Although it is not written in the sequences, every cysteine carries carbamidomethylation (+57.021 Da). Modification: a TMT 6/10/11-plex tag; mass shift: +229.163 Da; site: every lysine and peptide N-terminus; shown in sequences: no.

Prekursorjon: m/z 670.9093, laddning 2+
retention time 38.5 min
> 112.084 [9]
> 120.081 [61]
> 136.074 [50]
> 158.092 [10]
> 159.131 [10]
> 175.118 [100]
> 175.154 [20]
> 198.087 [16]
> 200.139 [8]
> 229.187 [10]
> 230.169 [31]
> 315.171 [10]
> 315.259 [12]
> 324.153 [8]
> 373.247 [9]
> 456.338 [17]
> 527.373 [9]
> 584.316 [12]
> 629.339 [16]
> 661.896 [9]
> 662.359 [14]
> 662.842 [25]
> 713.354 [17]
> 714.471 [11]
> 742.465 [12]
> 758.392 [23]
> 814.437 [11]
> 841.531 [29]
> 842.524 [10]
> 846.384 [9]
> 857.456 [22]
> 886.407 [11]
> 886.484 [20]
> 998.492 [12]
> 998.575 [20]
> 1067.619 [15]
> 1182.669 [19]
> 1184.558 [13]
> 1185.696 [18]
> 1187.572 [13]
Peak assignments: 175.118 (y1) | 814.437 (y8) | 998.575 (y10) | 456.338 (b2) | 527.373 (b3) | 742.465 (b6) | 841.531 (b7) | 1067.619 (b9) | 158.092 (y1-NH3) | 315.259 (a1) | 714.471 (a6) | 661.896 (precursor-H2O++) | 230.169 (cleaved tag)
Peptide call: LLAGASVPEVR 0.99
Calculated monoisotopic mass: 1339.8026 Da | Precursor mass error: +1.0 ppm | Bonds covered: 7 of 10 | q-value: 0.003 | Precursor neutral mass: 1339.804 Da | Peptide ends: one end was not made by the enzyme

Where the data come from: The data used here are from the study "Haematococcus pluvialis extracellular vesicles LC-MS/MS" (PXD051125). The study profiles the proteins of extracellular vesicles isolated from the culture medium of the microalga Haematococcus pluvialis at three growth stages (green vegetative motile, green nonmotile, red nonmotile cyst), grown under high light and sodium acetate stress. Two biological replicates per stage were TMT-labelled, pooled, and fractionated by HPLC before LC-MS/MS. Sample conditions: organism: Haematococcus pluvialis; material: extracellular vesicles from culture medium; treatment: high light (350 µmol/m2/s) and sodium acetate (45 mM) stress; extract: exosome protein extraction kit, tryptic peptides; method: TMT labelling, HPLC fractionation, LC-MS/MS. The digest was prepared with trypsin.